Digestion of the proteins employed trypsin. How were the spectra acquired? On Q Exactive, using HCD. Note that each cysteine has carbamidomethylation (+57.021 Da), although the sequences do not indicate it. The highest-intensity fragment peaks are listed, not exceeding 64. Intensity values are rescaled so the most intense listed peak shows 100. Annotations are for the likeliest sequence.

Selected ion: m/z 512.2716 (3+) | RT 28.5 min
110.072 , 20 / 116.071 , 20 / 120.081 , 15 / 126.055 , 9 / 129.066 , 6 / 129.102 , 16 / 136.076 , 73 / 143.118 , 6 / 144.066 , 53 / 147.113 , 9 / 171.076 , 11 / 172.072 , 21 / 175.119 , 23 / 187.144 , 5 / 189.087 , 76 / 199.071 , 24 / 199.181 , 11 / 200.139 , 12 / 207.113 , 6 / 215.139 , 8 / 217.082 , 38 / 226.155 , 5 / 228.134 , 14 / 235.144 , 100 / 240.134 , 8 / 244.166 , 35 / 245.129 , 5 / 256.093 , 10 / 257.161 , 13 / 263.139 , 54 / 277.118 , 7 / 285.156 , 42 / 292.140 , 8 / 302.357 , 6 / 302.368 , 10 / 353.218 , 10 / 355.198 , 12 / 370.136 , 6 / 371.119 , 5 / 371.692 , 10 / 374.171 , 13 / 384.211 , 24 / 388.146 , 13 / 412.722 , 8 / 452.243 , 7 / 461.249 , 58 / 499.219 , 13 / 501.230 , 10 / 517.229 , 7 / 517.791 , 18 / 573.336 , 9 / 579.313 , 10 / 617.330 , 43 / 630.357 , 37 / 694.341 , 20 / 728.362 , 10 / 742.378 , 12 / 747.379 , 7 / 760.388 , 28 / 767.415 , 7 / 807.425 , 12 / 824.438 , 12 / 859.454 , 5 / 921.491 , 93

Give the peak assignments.
imm H (110.072); internal GN (172.072); y1 (175.119); a2 (189.087); b2-H2O (199.071); internal NI-CO (200.139); b2 (217.082); internal NI (228.134); b3-H2O (256.093); internal GNI (285.156); internal PGH (292.140); b4-H2O (370.136); b4-NH3 (371.119); y7²⁺ (384.211); b4 (388.146); y8²⁺ (412.722); y9-H2O²⁺ (452.243); y9²⁺ (461.249); b5 (501.230); y10²⁺ (517.791); y5 (573.336); y6 (630.357); b7-NH3 (694.341); y7 (767.415); y8 (824.438); y9 (921.491)

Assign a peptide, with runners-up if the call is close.
DTGNIIPGHGGILDR (99%)

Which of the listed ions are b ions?
b2, b4 and b5.

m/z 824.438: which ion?
m/z 824.438 is identified as y8, representing the last 8 residues (GHGGILDR), charge 1+.

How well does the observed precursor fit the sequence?
Using the theoretical m/z of 512.2706, one obtains an error of +2.0 ppm.

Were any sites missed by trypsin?
Zero missed sites.